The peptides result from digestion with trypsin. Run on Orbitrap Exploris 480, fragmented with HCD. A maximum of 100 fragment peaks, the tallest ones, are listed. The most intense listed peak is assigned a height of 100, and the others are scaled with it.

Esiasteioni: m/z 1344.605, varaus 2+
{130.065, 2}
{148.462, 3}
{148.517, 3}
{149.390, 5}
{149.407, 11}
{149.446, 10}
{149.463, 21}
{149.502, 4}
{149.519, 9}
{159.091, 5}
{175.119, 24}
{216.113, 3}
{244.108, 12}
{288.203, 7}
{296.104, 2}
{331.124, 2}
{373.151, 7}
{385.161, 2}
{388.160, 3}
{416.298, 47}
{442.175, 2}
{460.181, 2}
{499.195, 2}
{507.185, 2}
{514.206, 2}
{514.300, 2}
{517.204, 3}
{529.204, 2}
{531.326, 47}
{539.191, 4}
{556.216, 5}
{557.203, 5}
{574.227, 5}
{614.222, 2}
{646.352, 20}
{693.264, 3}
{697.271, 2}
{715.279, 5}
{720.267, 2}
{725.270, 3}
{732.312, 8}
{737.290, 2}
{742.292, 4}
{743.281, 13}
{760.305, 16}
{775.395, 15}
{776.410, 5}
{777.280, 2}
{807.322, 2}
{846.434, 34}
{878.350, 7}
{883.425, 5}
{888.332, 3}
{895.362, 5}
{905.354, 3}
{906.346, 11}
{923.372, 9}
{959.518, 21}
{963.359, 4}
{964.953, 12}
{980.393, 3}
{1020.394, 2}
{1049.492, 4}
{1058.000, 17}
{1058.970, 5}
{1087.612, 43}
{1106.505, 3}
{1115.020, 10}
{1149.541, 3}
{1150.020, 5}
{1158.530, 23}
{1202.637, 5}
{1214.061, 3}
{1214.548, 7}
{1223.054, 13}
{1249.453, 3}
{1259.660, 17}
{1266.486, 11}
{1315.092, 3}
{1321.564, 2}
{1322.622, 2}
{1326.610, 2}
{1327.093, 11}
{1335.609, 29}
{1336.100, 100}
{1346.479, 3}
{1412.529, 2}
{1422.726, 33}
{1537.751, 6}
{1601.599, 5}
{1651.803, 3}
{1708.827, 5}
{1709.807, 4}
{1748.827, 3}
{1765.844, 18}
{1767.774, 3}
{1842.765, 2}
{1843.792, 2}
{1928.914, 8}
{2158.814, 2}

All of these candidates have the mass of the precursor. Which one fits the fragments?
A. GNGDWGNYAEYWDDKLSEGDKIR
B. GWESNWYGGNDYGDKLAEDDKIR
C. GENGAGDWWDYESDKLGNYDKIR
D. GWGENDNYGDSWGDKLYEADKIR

Option B: GWESNWYGGNDYGDKLAEDDKIR.

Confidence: 99%
Peaks accounted for:
1336.100 → precursor-NH3++
531.326 → y4
416.298 → y3
1087.612 → y9
846.434 → y7
1422.726 → y12
1335.609 → precursor-H2O++
175.119 → y1
1158.530 → y20++
959.518 → y8
646.352 → y5
1765.844 → y16
1058.000 → y18++
1259.660 → y11
760.305 → b6
775.395 → y6
1223.054 → y21++
743.281 → b6-NH3
244.108 → b2
964.953 → y17++
1266.486 → b11
906.346 → b7-NH3
1115.020 → y19++
923.372 → b7
1928.914 → y17
732.312 → a6
288.203 → y2
1214.548 → y21-NH3++
373.151 → b3
1537.751 → y13
1708.827 → y15
1150.020 → y20-NH3++
883.425 → y16++
1601.599 → b14
159.091 → immonium W
556.216 → b5-H2O
574.227 → b5
557.203 → b5-NH3
1202.637 → y10
1049.492 → y18-NH3++
742.292 → b6-H2O
963.359 → b8-NH3
1106.505 → y19-NH3++
216.113 → a2
1651.803 → y14
388.160 → int(SNW)
980.393 → b8
1214.061 → y21-H2O++
905.354 → b7-H2O
1249.453 → b11-NH3
1748.827 → y16-NH3
1149.541 → y20-H2O++
517.204 → int(WESN)
1842.765 → b16
331.124 → int(ESN)
460.181 → b4
1020.394 → b9-NH3
442.175 → b4-H2O
1412.529 → b12-NH3
514.300 → y4-NH3